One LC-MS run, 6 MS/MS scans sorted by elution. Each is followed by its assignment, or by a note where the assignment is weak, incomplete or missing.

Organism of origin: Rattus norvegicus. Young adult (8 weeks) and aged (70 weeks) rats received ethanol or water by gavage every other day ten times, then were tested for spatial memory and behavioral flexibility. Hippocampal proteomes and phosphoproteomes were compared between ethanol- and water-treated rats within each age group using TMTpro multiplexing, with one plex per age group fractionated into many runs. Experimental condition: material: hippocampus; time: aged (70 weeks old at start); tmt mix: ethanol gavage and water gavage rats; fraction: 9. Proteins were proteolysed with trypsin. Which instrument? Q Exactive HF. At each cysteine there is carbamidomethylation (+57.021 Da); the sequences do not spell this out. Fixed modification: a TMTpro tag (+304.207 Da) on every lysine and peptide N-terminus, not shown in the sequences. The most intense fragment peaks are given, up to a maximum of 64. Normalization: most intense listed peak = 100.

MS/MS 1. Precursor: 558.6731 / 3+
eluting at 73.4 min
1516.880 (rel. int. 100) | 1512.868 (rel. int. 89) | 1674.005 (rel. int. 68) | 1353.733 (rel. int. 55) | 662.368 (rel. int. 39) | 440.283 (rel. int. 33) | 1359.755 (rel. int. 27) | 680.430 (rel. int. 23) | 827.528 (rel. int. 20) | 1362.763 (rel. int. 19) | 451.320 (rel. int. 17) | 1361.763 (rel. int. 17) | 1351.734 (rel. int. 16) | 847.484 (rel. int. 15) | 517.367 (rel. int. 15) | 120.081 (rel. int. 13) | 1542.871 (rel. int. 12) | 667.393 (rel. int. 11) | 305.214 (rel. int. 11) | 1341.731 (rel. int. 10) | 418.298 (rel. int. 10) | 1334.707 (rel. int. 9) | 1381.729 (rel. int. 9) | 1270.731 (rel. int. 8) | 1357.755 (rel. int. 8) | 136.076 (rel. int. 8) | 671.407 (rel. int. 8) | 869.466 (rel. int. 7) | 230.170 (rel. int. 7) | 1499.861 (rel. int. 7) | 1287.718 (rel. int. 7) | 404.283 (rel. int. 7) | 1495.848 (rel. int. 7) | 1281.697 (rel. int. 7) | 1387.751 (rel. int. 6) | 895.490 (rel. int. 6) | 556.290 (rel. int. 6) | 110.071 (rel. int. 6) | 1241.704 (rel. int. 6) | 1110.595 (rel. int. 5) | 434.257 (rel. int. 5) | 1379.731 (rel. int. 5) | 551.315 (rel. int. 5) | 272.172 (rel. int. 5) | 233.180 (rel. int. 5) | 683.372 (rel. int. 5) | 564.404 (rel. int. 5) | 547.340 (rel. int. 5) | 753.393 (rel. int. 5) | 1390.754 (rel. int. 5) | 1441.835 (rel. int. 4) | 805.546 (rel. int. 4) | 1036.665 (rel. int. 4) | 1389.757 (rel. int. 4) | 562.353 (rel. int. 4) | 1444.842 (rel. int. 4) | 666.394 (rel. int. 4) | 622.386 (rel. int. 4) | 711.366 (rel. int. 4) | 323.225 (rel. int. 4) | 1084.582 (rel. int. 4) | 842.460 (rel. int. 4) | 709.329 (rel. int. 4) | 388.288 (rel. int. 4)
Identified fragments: [(451.320, "y1 +K"), (564.404, "y2 +I"), (805.546, "y4 +IQ"), (1270.731, "y8"), (404.283, "b1 +V"), (869.466, "b5"), (1674.005, "p"), (305.214, "tag ion")]
Top hit: VSQLDIQIK, carrying a sodium ion in place of a proton (+21.982 Da) at an undetermined site
Assignment confidence: 40%
Not ruled out: something else (60%)

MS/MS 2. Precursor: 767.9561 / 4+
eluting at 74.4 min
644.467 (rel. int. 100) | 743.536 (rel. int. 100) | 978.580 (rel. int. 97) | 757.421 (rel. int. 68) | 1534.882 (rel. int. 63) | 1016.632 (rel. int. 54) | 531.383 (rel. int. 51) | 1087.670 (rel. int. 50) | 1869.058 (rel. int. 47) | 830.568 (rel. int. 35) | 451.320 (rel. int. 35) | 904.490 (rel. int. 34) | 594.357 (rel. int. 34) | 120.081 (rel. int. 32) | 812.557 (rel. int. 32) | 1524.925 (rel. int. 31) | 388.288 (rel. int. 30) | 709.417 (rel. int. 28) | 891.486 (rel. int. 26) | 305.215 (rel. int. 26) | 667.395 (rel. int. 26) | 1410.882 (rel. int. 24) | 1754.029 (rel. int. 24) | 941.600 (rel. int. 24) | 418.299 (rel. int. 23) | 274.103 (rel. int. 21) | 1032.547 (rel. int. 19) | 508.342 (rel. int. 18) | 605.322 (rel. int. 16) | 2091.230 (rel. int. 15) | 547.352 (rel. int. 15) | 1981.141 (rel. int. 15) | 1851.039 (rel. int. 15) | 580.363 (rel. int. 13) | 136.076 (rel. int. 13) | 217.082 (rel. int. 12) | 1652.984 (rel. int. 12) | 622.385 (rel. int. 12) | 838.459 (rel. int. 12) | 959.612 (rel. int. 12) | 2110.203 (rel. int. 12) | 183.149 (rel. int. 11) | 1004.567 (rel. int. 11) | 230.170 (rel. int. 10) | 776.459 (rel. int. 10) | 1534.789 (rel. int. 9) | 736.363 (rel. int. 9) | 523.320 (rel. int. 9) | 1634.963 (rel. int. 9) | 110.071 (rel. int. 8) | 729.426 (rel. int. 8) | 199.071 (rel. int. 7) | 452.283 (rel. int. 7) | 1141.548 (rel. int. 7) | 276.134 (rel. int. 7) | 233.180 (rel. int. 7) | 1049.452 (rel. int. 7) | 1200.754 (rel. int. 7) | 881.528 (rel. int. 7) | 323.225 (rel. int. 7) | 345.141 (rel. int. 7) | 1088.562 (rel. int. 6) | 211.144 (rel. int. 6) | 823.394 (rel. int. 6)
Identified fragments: [(451.320, "y1 +K"), (580.363, "y2 +E"), (667.395, "y3 +S"), (881.528, "y5 +IT"), (978.580, "y6 +P"), (1410.882, "y7 +K"), (1524.925, "y8 +N"), (1652.984, "y9 +Q"), (1754.029, "y10 +T"), (1869.058, "y11 +D"), (2110.203, "y14 +GAI"), (418.299, "b1 +I"), (531.383, "b2 +I"), (644.467, "b3 +I"), (743.536, "b4 +V"), (830.568, "b5 +S"), (959.612, "b6 +E"), (1016.632, "b7 +G"), (1087.670, "b8 +A"), (1200.754, "b9 +I"), (2091.230, "b14"), (1634.963, "y9-H2O"), (1851.039, "y11-H2O"), (812.557, "b5-H2O"), (941.600, "b6-H2O"), (183.149, "internal PI-CO"), (199.071, "internal SE-H2O"), (211.144, "internal PI"), (217.082, "internal SE"), (274.103, "internal SEG"), (345.141, "internal DTQ"), (547.352, "internal NK"), (776.459, "internal TQNK"), (305.215, "tag ion")]
Top hit: IIIVSEGAIDTQNKPITSEK
Assignment confidence: 99%
Not ruled out: none
Chemical formula: C118[13C]21H237N27[15N]6O42
Bond coverage: 18 of 19
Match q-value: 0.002

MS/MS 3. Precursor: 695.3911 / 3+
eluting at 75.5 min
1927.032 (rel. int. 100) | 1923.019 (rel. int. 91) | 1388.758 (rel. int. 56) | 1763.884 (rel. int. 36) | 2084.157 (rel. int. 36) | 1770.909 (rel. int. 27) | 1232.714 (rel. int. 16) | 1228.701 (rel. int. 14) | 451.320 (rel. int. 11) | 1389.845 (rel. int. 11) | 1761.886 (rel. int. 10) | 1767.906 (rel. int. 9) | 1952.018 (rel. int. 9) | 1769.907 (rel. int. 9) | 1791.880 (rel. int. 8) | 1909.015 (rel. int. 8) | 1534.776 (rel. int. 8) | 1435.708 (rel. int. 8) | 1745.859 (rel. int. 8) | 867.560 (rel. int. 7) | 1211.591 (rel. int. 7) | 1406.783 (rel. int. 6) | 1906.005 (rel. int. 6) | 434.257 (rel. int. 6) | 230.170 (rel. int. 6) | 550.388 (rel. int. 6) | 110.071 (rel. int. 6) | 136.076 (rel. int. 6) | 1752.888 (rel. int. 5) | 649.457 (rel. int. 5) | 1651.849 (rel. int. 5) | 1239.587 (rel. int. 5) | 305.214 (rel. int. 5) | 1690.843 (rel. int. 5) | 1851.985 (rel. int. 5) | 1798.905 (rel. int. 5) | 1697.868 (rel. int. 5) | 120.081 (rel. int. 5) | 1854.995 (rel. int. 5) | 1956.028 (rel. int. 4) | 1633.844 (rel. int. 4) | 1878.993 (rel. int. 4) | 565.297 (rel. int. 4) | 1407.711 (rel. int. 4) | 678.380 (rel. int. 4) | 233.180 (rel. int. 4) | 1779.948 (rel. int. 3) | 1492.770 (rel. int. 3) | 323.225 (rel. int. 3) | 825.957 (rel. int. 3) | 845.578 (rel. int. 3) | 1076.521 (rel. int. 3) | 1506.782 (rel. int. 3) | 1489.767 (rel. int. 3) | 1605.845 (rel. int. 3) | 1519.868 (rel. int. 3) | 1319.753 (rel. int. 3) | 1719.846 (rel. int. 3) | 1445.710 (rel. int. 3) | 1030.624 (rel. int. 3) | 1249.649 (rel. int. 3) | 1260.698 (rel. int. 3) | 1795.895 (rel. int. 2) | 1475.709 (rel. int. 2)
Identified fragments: no ion series assigned
Top hit: no peptide assigned

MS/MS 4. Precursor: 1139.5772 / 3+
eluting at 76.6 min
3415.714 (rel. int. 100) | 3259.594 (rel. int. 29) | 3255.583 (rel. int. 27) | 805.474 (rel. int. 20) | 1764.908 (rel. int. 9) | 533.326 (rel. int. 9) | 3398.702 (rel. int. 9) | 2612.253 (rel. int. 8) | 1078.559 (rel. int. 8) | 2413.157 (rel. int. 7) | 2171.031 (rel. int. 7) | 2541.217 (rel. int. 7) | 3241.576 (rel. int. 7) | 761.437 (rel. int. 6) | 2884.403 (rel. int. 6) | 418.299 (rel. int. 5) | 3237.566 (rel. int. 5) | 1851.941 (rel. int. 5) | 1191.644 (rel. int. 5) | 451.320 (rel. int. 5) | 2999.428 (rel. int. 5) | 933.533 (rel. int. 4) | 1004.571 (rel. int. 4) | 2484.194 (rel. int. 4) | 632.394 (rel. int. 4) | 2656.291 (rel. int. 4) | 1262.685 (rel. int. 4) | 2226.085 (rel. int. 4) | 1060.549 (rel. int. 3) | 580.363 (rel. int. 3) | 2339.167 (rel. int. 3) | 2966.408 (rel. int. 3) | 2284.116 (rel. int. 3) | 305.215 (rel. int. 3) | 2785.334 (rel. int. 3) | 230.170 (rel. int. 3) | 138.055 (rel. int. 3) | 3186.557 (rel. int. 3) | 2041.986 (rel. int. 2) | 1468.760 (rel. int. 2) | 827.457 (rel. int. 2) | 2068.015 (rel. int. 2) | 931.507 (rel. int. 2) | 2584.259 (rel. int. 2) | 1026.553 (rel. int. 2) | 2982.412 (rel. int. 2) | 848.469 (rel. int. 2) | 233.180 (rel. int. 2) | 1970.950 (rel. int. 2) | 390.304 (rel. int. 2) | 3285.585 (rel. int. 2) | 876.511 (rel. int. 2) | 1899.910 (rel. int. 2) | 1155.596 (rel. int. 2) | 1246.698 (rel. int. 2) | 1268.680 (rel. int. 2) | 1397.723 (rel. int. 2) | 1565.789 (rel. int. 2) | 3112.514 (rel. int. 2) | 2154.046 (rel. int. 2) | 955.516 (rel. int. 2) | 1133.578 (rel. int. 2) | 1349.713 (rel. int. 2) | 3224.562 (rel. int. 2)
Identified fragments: [(451.320, "y1 +K"), (580.363, "y2 +E"), (805.474, "y4 +PQ"), (876.511, "y5 +A"), (933.533, "y6 +G"), (1004.571, "y7 +A"), (1246.698, "y9 +LE"), (1397.723, "y10 +E[Cation:Na]"), (1468.760, "y11 +A"), (1764.908, "y14 +PQA"), (1851.941, "y15 +S"), (2068.015, "y17 +SE"), (2226.085, "y19 +AS"), (2339.167, "y20 +L"), (2656.291, "y23 +STE"), (2785.334, "y24 +E"), (2884.403, "y25 +V"), (2999.428, "y26 +D"), (418.299, "b1 +I"), (533.326, "b2 +D"), (632.394, "b3 +V"), (761.437, "b4 +E"), (848.469, "b5 +S"), (1078.559, "b7 +TE"), (1191.644, "b8 +L"), (1262.685, "b9 +A"), (1349.713, "b10 +S"), (1565.789, "b12 +SE"), (2171.031, "b18"), (2284.116, "b19 +L"), (2413.157, "b20 +E"), (2484.194, "b21 +A"), (2541.217, "b22 +G"), (2612.253, "b23 +A"), (2966.408, "b26 +PQE"), (2982.412, "y26-NH3"), (931.507, "b6-H2O"), (1060.549, "b7-H2O"), (390.304, "a1"), (2584.259, "a23"), (1133.578, "p-H2O^3+"), (305.215, "tag ion")]
Top hit: IDVESTELASSESPQAAELEAGAPQEK with a sodium ion in place of a proton (+21.982 Da); the site is not settled
Assignment confidence: 90%
Not ruled out: none

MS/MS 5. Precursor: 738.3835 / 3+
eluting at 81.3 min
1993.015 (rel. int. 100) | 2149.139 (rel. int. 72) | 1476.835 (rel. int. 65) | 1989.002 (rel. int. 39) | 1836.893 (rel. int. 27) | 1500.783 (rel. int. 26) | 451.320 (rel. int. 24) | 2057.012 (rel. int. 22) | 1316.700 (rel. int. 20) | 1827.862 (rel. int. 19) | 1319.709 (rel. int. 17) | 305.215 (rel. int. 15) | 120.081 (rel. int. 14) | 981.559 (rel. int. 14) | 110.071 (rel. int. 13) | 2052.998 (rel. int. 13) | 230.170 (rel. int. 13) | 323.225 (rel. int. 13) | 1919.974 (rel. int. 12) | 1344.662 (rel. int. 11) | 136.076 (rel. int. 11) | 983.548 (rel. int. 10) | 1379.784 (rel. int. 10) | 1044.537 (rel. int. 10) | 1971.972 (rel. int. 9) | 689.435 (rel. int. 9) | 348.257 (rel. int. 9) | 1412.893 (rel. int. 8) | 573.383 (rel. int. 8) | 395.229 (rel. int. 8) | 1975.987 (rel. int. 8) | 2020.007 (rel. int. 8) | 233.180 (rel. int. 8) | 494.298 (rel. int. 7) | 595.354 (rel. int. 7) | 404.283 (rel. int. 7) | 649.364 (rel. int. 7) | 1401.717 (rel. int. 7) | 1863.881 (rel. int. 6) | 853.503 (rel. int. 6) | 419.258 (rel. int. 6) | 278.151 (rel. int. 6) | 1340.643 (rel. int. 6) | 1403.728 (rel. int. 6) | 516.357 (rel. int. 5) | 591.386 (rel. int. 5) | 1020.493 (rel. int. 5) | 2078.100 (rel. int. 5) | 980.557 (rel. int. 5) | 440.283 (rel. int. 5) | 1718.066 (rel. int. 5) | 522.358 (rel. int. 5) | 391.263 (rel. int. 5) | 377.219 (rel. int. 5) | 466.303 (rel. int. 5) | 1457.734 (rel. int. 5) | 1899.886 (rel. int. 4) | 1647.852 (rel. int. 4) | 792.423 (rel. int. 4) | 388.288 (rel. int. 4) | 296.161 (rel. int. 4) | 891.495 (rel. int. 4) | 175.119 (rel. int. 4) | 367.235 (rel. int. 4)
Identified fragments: [(451.320, "y1 +K"), (1403.728, "y9"), (1500.783, "y10 +P"), (1647.852, "y11 +F"), (419.258, "b1 +N"), (649.364, "b3-CH4SO"), (391.263, "a1"), (120.081, "imm(F)"), (305.215, "tag ion")]
Top hit: NM[Oxidation]FPPNLVEACFK and a sodium ion in place of a proton (+21.982 Da), position not fixed by the fragments
Assignment confidence: 30%
Not ruled out: something else (70%)

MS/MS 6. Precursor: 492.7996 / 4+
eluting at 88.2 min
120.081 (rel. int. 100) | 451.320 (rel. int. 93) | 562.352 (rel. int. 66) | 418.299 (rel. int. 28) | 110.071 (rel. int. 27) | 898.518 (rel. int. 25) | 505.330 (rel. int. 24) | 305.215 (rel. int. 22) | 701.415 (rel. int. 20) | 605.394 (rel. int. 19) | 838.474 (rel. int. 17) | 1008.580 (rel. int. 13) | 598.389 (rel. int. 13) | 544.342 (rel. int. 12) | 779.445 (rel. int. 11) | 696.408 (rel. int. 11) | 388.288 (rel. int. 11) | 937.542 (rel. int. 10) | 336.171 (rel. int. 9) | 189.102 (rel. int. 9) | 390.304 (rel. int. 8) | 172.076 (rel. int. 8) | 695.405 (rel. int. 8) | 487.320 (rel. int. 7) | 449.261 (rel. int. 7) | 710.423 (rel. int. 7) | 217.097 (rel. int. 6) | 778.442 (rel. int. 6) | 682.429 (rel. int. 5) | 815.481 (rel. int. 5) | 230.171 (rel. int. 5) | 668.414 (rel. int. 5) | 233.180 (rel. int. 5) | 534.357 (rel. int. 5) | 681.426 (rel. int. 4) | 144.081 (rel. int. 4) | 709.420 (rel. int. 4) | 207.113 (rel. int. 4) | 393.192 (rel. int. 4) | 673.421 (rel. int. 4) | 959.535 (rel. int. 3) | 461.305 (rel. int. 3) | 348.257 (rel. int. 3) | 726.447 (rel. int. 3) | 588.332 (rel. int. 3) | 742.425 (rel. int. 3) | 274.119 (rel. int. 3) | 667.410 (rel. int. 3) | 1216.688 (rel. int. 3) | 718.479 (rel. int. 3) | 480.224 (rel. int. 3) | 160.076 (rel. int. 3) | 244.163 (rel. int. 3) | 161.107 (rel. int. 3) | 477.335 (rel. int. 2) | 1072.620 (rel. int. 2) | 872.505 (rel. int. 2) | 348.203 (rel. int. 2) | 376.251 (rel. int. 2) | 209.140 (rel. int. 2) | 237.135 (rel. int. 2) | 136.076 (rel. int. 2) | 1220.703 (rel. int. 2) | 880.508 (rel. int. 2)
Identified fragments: [(451.320, "y1 +K"), (534.357, "y2 +T[Dehydrated]"), (605.394, "y3 +A"), (718.479, "y4 +I"), (376.251, "b1 +A"), (588.332, "b3 +DP"), (701.415, "b4 +L"), (838.474, "b5 +H"), (937.542, "b6 +V"), (1008.580, "b7 +A"), (348.257, "a1"), (673.421, "a4"), (348.203, "internal PLH"), (110.071, "imm(H)"), (305.215, "tag ion")]
Top hit: ADPLHVALEIAT[Dehydrated]K
Assignment confidence: 90%
Not ruled out: none
Chemical formula: C78[13C]14H152N18[15N]4O24
Bond coverage: 10 of 12
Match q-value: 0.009